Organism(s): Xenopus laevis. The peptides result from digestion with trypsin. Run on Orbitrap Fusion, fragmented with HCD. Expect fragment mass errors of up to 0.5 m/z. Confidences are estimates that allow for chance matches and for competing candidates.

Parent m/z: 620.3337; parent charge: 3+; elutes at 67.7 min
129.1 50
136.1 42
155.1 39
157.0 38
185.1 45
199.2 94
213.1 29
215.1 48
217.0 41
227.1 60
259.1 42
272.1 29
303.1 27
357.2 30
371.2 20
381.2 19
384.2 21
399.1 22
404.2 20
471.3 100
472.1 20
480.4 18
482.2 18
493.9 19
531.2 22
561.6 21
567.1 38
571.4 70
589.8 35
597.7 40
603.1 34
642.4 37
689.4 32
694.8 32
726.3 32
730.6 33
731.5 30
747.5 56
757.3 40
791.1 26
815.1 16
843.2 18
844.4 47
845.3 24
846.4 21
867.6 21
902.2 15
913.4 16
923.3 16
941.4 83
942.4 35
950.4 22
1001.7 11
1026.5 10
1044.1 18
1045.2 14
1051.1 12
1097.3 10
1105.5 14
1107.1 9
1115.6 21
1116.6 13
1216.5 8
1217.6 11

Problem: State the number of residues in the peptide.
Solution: 18 amino acid residues.

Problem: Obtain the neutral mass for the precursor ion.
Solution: Result 1857.979 Da; calc: (m/z − 1.00728) × 3.

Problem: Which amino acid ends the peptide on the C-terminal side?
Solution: K = lysine.

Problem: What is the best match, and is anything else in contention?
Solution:
- LIVDTTTACPSDAPIITK: very strong

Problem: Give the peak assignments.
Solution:
- y5, 571.4
- y6, 642.4
- y7, 757.3
- y8, 844.4
- y9, 941.4
- y9++, 471.3
- y11, 1115.6
- y12, 1216.5
- b2, 227.1
- b12, 1217.6
- y1-H2O, 129.1
- y10-H2O, 1026.5
- b7-H2O, 726.3
- a2, 199.2
- y8 iso1, 845.3
- y9 iso1, 942.4
- y11 iso1, 1116.6

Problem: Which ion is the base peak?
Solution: m/z 471.3, ion y9++, the last 9 residues (PSDAPIITK), charge 2+.

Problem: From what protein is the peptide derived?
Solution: Uncharacterized protein zpy1.L isoform X1 (zpy1.L, A0A8J0USK1), residues 252 to 269 (other genes whose proteins hold it: 3).

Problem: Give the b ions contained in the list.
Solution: b2 and b12.